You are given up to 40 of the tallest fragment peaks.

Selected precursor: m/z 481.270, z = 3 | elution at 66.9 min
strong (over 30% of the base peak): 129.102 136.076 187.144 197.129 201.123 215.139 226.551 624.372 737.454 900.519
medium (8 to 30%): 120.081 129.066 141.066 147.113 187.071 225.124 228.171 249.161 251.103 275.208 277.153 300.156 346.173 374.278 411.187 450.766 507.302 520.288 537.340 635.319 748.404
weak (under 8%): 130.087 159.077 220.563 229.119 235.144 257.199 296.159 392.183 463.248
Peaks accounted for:
136.08,imm. Y
624.37,y5
737.45,y6
900.52,y7
215.14,a2
129.10,y1-H2O
201.12,internal-LS
249.16,internal-LY-CO
275.21,y2
300.16,internal-LAD
147.11,y1
277.15,internal-LY
411.19,b4-H2O
251.10,internal-SY
374.28,y3
225.12,b2-H2O
507.30,y8++
537.34,y4
450.77,y7++
228.17,internal-VK
187.07,internal-AD
392.18,internal-DLY
257.20,y2-H2O
296.16,b3-H2O
229.12,internal-DL
130.09,y1-NH3
159.08,internal-AD-CO
Top candidate: ELADLYLSYVKK
Est. probability: 0.99
Formula: C68H108N14O20
Theoretical neutral mass: 1440.7864 Da
Matched intensity: 64%
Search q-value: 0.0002
Source protein: phosphopyruvate hydratase (FOMPIDRAFT_1026101, S8F7G9)
Position in protein: 277-288
Precursor neutral mass: 1440.788 Da
Residues the ladder does not order: E1-D4

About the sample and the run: The sample was taken from Fomitopsis pinicola. The protease used was trypsin. The instrument in this experiment was Orbitrap Exploris 480.